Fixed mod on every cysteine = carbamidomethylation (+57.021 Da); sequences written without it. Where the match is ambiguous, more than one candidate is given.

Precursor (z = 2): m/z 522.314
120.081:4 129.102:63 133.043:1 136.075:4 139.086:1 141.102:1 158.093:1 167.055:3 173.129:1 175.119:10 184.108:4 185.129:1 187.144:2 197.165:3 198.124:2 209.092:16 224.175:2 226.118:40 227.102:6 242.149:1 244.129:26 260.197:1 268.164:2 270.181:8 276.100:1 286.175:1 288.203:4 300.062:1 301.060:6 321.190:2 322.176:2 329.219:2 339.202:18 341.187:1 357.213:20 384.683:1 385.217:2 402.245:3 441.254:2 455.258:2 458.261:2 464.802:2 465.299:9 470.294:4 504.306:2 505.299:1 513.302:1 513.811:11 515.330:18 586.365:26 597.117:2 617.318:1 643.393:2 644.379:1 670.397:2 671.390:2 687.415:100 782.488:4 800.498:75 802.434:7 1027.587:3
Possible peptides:
1. DKLTALNLR, probability 0.99
Formula: C45H82N14O14
Theoretical neutral mass: 1042.6135 Da
Explained intensity: 66%
Backbone bonds with an ion: 8 of 8
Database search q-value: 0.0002
Observed mass: 1042.613 Da
Stretches of unproven order: none
Fragment ions:
120.081 4 none
129.102 63 none
133.043 1 none
136.075 4 none
139.086 1 none
141.102 1 none
158.093 1 y1-NH3
167.055 3 none
173.129 1 none
175.119 10 y1
184.108 4 none
185.129 1 int(AL)
187.144 2 none
197.165 3 none
198.124 2 none
209.092 16 none
224.175 2 none
226.118 40 b2-H2O
227.102 6 b2-NH3
242.149 1 none
244.129 26 b2
260.197 1 none
268.164 2 int(LTA-H2O)
270.181 8 none
276.100 1 none
286.175 1 int(LTA)
288.203 4 y2
300.062 1 none
301.060 6 none
321.190 2 none
322.176 2 none
329.219 2 a3
339.202 18 b3-H2O
341.187 1 none
357.213 20 b3
384.683 1 none
385.217 2 y3-NH3
402.245 3 y3
441.254 2 none
455.258 2 none
458.261 2 b4
464.802 2 y8++
465.299 9 none
470.294 4 none
504.306 2 none
505.299 1 none
513.302 1 none
513.811 11 none
515.330 18 y4
586.365 26 y5
597.117 2 none
617.318 1 none
643.393 2 none
644.379 1 none
670.397 2 none
671.390 2 none
687.415 100 y6
782.488 4 y7-H2O
800.498 75 y7
802.434 7 none
1027.587 3 none

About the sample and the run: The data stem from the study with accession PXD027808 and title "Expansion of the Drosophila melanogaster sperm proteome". Sample: Drosophila melanogaster. Experimental condition: strain: w1118; material: sperm from seminal vesicles; time: 7 days old; medium: cornmeal medium. The peptides come from proteins digested with trypsin. Data were collected on Q Exactive.